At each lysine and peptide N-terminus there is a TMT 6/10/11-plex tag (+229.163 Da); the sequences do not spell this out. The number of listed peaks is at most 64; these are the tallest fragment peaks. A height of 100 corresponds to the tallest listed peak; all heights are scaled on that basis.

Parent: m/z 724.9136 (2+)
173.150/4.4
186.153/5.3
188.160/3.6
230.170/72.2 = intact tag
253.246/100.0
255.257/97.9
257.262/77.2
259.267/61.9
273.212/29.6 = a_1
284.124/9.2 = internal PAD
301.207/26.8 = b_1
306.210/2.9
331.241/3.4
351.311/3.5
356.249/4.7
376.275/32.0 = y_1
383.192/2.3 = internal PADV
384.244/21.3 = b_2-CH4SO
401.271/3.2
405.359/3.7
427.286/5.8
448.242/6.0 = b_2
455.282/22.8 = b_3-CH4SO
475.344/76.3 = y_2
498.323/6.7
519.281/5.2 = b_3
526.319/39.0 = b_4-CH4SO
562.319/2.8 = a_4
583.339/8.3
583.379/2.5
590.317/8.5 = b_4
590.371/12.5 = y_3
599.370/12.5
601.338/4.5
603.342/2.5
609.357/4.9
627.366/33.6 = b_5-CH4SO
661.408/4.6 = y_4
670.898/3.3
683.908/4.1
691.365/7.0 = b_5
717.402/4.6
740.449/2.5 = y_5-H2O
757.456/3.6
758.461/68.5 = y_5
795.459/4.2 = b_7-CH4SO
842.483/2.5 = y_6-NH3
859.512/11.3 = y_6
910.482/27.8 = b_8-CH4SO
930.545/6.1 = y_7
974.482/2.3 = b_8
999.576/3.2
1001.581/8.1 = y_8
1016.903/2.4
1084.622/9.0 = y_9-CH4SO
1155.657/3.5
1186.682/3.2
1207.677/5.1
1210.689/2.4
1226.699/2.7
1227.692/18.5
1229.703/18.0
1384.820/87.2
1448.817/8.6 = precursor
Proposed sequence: AM[Oxidation]AATPADVK, 0.99
Modified residues: oxidation on M2; Molecular formula: C57[13C]8H111N13[15N]2O19S; Theoretical neutral mass: 1447.8110 Da; Matched intensity: 49%; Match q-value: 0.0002; Neutral mass: 1447.813 Da; Order taken from the database: none

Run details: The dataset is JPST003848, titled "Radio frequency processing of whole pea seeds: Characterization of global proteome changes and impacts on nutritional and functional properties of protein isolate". Sample origin: Lathyrus oleraceus subsp. oleraceus. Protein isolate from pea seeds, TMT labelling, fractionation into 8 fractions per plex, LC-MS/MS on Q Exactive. Proteins were cut into peptides with trypsin. Measured on Q Exactive.